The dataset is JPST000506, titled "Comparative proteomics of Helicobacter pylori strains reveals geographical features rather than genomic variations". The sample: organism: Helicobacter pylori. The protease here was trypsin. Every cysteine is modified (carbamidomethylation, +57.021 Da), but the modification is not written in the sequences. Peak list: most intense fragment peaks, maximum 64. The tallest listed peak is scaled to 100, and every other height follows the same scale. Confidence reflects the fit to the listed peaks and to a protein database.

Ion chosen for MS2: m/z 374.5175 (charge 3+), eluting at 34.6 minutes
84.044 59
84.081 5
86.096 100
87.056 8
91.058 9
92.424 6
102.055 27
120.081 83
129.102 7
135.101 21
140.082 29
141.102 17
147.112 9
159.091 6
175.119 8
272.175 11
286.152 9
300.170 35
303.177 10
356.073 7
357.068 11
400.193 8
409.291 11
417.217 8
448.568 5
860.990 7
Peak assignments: {"175.12": "y1+ +R", "303.18": "y2+ +Q", "417.22": "y3+ +N", "300.17": "b2+ +IW", "286.15": "y2-NH3+", "400.19": "y3-NH3+", "272.18": "a2+", "84.04": "imm. E-H2O", "86.10": "imm. L/I", "87.06": "imm. N", "102.06": "imm. E", "120.08": "imm. F", "159.09": "imm. W"}
Plausible peptides:
1. IWFEENQR	fairly high, 95%
Modified residues: none
Bonds covered: 4 of 7
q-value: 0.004
Residues whose order the peaks leave open: I1-W2, F3-E5